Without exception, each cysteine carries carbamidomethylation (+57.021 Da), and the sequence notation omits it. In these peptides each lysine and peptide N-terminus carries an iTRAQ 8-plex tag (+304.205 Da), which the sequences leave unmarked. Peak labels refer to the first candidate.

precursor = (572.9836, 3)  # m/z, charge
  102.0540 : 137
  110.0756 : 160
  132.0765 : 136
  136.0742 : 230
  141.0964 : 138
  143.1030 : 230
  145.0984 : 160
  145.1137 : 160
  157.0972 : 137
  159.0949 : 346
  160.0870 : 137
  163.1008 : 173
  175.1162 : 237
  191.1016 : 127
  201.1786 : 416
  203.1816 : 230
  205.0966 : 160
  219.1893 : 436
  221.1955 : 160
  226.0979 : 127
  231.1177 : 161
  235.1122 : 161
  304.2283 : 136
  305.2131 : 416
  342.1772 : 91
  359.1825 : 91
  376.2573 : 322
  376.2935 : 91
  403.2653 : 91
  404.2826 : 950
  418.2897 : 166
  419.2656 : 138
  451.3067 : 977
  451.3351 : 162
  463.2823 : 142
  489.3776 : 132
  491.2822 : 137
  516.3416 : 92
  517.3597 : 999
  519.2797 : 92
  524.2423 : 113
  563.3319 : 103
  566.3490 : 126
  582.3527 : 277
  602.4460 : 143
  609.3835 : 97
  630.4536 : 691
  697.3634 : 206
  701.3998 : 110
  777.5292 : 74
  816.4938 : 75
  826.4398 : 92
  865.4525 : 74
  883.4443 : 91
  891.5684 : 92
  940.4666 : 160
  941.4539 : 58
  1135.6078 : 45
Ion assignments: 102.0540 = immonium E | 305.2131 = cleaved tag | 376.2935 = a1 | 404.2826 = b1 | 489.3776 = a2 | 517.3597 = b2 | 582.3527 = y2 | 602.4460 = a3 | 630.4536 = b3 | 777.5292 = b4 | 826.4398 = y4 | 865.4525 = y5-H2O | 883.4443 = y5 | 891.5684 = b6 | 940.4666 = y6 | 1135.6078 = b8
Best candidate: VLLFGGEDMK (very strong)
Chemical formula: C64[13C]14H129N17[15N]2O21S; Calculated mass: 1715.9742 Da; Precursor mass error: -26.3 ppm; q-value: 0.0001; Measured neutral mass: 1715.929 Da; Residues the ladder does not order: E7-D8, M9-K10

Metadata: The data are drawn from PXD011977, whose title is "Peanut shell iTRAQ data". Source organism: Arachis hypogaea. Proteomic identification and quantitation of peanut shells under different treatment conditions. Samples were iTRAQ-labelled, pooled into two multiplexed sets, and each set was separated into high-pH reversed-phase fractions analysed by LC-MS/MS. Conditions of this sample: run type: fraction series; material: shell; extract: high-pH reversed-phase peptide fraction; itraq channels: mixed treatment conditions. Digestion protease: trypsin. Data acquired on TripleTOF 5600.